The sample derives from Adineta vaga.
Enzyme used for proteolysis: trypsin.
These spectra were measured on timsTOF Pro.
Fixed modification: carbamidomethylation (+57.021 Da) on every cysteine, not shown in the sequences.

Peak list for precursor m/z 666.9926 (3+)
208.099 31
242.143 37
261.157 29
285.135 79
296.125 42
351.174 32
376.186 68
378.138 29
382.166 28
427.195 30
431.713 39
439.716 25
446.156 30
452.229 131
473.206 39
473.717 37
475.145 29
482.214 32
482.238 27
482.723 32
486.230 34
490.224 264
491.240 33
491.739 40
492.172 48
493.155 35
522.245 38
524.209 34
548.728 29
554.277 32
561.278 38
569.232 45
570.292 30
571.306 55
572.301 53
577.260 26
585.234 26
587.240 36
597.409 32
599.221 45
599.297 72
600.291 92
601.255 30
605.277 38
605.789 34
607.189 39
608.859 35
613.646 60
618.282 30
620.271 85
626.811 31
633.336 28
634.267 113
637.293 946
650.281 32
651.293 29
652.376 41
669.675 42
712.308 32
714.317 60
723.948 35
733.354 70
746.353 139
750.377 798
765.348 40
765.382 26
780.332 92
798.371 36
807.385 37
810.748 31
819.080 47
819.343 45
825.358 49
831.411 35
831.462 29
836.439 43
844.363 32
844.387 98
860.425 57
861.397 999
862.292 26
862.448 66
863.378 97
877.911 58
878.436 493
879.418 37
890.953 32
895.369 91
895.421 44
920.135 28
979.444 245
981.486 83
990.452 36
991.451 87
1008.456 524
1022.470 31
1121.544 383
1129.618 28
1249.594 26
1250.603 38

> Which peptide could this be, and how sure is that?
NLSHFFDFIQLFNDNK (prob. 99%)

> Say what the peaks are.
y2 = 261.157, int HF = 285.135, y3 = 376.186, y7++ = 439.716, b4 = 452.229, y4-NH3 = 473.206, y4 = 490.224, b9++ = 561.278, b5 = 599.297, y5-NH3 = 620.271, y5 = 637.293, y6-NH3 = 733.354, b6 = 746.353, y6 = 750.377, y12-H2O++ = 765.382, b7-NH3 = 844.363, y7-H2O = 860.425, b7 = 861.397, y14-NH3++ = 877.911, y7 = 878.436, b8-H2O = 990.452, b8 = 1008.456, b9 = 1121.544, b10 = 1249.594, b10 iso1 = 1250.603

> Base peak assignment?
The identity of the m/z 861.397 peak is b7: the first 7 residues (NLSHFFD), charge 1+.